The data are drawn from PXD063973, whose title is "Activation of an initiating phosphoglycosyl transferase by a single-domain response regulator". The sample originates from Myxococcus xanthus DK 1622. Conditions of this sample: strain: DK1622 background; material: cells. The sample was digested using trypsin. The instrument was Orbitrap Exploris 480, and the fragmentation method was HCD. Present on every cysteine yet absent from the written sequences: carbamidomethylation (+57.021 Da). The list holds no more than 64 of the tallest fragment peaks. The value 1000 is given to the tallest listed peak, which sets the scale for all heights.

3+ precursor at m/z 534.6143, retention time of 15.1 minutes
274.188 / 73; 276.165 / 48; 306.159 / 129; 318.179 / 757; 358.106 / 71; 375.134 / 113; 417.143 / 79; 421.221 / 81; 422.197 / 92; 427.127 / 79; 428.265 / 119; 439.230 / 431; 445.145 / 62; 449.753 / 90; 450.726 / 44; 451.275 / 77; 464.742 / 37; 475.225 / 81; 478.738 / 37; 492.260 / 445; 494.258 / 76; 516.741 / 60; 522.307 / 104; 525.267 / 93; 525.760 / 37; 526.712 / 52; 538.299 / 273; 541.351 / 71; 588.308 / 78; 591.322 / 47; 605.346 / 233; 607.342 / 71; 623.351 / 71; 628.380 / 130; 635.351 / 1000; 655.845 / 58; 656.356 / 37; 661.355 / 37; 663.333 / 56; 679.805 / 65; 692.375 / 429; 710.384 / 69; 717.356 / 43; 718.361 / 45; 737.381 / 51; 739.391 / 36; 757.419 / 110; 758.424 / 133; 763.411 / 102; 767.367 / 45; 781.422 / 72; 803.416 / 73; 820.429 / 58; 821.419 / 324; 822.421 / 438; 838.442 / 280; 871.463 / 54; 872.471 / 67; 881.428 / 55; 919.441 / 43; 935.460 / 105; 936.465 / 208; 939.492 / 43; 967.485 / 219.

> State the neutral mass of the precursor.
1600.821 Da, the result of (m/z minus 1.00728) times 3.

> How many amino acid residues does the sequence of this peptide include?
15 residues in total.

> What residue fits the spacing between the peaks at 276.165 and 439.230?
gap=163.065; residue=tyrosine (Y); residue mass=163.063

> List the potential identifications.
TVLHATSAGEPVYTR [0.99]

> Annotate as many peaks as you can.
276.165 y2
318.179 y5^2+
421.221 y3-18
439.230 y3
522.307 b5
538.299 y4
605.346 b6-18
623.351 b6
635.351 y5
692.375 b7-18
710.384 b7
763.411 b8-18
781.422 b8
820.429 b9-18
821.419 y7
838.442 b9
939.492 a10
967.485 b10